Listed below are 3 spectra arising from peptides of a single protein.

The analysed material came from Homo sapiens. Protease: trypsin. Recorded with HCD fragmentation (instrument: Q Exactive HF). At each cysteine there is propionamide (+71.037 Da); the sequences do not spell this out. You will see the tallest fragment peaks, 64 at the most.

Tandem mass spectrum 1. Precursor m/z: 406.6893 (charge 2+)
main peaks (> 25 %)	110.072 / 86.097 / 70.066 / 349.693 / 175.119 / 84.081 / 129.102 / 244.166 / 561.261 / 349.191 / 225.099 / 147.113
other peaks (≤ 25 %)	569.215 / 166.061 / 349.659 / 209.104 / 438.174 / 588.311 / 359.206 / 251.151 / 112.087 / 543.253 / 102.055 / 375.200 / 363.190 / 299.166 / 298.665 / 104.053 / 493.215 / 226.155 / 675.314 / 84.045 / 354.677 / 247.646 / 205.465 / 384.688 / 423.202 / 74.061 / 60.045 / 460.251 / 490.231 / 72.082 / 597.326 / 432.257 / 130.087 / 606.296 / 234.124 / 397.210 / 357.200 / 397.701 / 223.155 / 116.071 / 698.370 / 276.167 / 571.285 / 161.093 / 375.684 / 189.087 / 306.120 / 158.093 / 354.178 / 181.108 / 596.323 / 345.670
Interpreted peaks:
ion	m/z
P immonium	70.07
K-17 immonium	84.08
M immonium	104.05
H immonium	110.07
y(1)-18	129.10
y(1)-17	130.09
y(1)	147.11
a(2)	181.11
b(2)	209.10
y(2)-18	226.16
y(2)	244.17
b(3)-18	306.12
b(4)	438.17
b(5)	569.22
y(6)	675.31
Proposed peptide: HADNMPK (0.99)

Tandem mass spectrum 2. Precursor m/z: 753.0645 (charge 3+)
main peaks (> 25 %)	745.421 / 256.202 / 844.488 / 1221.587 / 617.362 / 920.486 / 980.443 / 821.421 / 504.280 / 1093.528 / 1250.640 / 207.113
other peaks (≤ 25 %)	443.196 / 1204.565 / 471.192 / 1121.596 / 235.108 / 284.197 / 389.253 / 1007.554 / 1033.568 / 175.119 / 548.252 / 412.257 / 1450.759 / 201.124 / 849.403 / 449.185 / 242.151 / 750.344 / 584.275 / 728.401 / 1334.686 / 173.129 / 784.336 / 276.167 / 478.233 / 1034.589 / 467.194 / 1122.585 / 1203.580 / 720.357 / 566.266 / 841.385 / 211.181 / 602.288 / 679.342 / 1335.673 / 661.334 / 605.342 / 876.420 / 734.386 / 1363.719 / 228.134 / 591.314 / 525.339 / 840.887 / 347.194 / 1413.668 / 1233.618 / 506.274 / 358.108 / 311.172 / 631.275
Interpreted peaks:
ion	m/z
int TV-28	173.13
y(1)	175.12
int TV	201.12
a(2)	207.11
int VQ	228.13
b(2)	235.11
int LQ	242.15
y(2)	276.17
y(3)	389.25
b(4)-18	449.19
b(4)	467.19
y(4)	504.28
b(5)-18	548.25
b(5)	566.27
y(5)	617.36
b(6)-18	661.33
b(6)	679.34
y(6)-17	728.40
y(6)	745.42
y(7)	844.49
b(8)-18	876.42
y(8)	1007.55
y(9)	1121.60
y(10)-17	1233.62
y(10)	1250.64
y(11)	1363.72
b(12)	1413.67
y(12)	1450.76
Proposed peptide: AYMTVLQSIENYVQIDITR (0.90)

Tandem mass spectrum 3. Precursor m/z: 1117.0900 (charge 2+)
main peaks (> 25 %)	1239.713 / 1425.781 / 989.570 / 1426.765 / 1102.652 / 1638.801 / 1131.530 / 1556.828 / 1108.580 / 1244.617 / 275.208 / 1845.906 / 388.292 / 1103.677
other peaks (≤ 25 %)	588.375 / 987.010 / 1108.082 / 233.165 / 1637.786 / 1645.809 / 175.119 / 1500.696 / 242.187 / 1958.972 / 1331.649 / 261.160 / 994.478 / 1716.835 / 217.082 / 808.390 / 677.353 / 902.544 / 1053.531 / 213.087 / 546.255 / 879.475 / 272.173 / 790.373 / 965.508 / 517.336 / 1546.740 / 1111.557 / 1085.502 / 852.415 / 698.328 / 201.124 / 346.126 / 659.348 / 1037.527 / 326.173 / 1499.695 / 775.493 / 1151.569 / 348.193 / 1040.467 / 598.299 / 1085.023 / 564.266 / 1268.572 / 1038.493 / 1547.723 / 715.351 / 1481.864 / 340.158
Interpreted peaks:
ion	m/z
int LS	201.12
int SE	217.08
a(2)	233.17
int LK	242.19
b(2)	261.16
y(2)	275.21
b(3)	348.19
y(3)	388.29
y(4)	517.34
b(5)-18	546.26
b(5)	564.27
y(5)	588.38
b(6)-18	659.35
b(6)	677.35
b(7)-18	790.37
b(7)	808.39
y(8)	902.54
y(17)^2+	987.01
y(9)	989.57
b(8)	994.48
y(10)	1102.65
parent-18^2+	1108.08
parent-17^2+	1108.58
b(9)	1131.53
y(11)	1239.71
b(10)	1244.62
b(11)	1331.65
y(12)	1425.78
b(13)	1546.74
y(13)	1556.83
b(14)	1645.81
b(15)	1716.84
b(16)	1845.91
b(17)	1958.97
Proposed peptide: FLSESLMWHISSQVAELKK (0.99)

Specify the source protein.
Nck-associated protein 1 (NCKAP1, Q9Y2A7).

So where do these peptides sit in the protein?
HADNMPK (388-394), AYMTVLQSIENYVQIDITR (745-763), FLSESLMWHISSQVAELKK (850-868).

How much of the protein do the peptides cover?
A total of 45 of 1128 residues (4%).